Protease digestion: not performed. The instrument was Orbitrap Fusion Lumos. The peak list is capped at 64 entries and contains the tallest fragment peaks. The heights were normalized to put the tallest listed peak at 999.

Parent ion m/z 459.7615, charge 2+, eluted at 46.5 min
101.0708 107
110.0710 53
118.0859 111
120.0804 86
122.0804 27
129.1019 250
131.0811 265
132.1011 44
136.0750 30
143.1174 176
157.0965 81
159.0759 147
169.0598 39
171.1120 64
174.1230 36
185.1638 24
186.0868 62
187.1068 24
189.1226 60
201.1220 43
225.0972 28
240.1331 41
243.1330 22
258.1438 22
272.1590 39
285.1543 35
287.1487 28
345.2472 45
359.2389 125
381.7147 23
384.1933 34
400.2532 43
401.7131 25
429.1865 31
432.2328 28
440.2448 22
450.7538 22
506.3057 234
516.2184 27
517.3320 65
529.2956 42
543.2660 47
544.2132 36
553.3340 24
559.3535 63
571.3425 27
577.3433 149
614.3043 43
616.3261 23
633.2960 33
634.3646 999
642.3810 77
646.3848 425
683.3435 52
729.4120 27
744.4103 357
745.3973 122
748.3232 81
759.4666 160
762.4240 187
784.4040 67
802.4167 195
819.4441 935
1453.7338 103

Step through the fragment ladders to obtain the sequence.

Charge 2+ and m/z 459.7615 put the neutral mass of the precursor at 917.508 Da.

With water plus a proton (19.018) as the starting point, the y ladder from the C-terminus reads:
y1 132.1011: +113.0833 = L/I
y3 359.2389: +227.1378 = a gap consistent with A + R, or L/I + N, or Q + V
y4 506.3057: +147.0668 = F
y5 577.3433: +71.0376 = A
y6 634.3646: +57.0213 = G
y7 762.4240: +128.0594 = Q
y8 819.4441: +57.0201 = G
The whole peptide (MH+) lies 99.07 above the last y ion, matching V

Starting from a proton (1.007), the b series reads from the N-terminus:
b ion 157.0965: +156.0892 = a gap consistent with R, or G + V
b ion 285.1543: +128.0578 = Q

Reading, N- to C-terminus: VGQGAF[gap 227.1378]L (unresolved stretches are given as masses). Read L as L or I.

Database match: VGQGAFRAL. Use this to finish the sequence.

227.1378: RA, 227.138 by calculation
Total: 917.508 Da calculated, 917.508 Da from the precursor.

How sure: almost certain, 99%
Peak assignments:
101.0708,imm Q
120.0804,imm F
129.1019,a2+
132.1011,y1+
157.0965,b2+
186.0868,internal GQ
285.1543,b3+
359.2389,y3+
381.7147,y7++
401.7131,y8-NH3++
432.2328,internal GAFR
450.7538,precursor-H2O++
506.3057,y4+
577.3433,y5+
634.3646,y6+
745.3973,y7-NH3+
762.4240,y7+
802.4167,y8-NH3+
819.4441,y8+